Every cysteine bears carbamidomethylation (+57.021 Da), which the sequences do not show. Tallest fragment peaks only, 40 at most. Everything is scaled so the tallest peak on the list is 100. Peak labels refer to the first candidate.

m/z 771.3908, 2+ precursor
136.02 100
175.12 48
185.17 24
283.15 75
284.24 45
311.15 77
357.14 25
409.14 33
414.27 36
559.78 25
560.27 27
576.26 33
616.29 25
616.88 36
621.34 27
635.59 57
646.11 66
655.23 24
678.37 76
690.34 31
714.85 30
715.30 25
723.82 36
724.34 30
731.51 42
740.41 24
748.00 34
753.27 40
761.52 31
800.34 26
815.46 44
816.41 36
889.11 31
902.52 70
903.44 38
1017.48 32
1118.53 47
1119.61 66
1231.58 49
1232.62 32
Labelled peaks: 175.12 y1 +R, 409.14 y3 +YA, 621.34 y5 +VL, 678.37 y6 +G, 815.46 y7 +H, 902.52 y8 +S, 1017.48 y9 +D, 1118.53 y10 +T, 560.27 y10^2, 1231.58 y11 +L, 616.29 y11^2, 690.34 y12^2 +F, 311.15 b2 +YF, 283.15 a2, 903.44 y8 13C, 1232.62 y11 13C
Assignment: YFLTDSHGVLYAR (99%)
Modifications: none; Molecular formula: C72H104N18O20; Bond coverage: 10 of 12; Protein's organism: Trichodesmium erythraeum; Order not shown by the fragments: V9-L10, Y11-A12

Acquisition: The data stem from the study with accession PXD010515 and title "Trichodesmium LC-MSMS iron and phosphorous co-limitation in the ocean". Organism(s): Trichodesmium erythraeum IMS101. Trichodesmium erythraeum IMS101 was grown under replete, iron-limited, phosphorus-limited and Fe/P co-limited conditions. Cell lines had been selected under 380 or 750 ppm CO2 for about 7 years. The study compares label-free proteomes across nutrient and CO2 treatments with three biological replicates each. Experimental condition: strain: IMS101. Digestion was done with trypsin. Note that the instrument was Orbitrap Fusion. Expect fragment mass errors of up to 0.5 m/z.